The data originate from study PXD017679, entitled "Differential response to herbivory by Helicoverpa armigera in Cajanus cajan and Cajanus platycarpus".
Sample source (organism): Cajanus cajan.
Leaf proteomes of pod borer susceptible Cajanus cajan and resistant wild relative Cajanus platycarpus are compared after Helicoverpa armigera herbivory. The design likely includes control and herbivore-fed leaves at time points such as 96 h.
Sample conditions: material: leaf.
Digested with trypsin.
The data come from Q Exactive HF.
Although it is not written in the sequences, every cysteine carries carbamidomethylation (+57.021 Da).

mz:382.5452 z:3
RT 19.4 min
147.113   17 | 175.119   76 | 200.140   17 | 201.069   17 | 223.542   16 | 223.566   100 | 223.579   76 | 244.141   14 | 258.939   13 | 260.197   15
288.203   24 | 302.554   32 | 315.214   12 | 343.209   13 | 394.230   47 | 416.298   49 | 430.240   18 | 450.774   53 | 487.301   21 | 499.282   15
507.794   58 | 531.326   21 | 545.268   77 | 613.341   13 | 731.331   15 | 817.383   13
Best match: MNIGSRPSKR - 99%
Molecular formula: C46H84N18O14S | Error: +0.2 ppm | Matched intensity: 32% | Cleavages seen: 5 of 9 | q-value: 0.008 | Measured neutral mass: 1144.614 Da
Annotated peaks: 175.119: y1 | 394.230: y7^2 | 450.774: y8^2 | 487.301: y4 | 499.282: y9-17^2 | 507.794: y9^2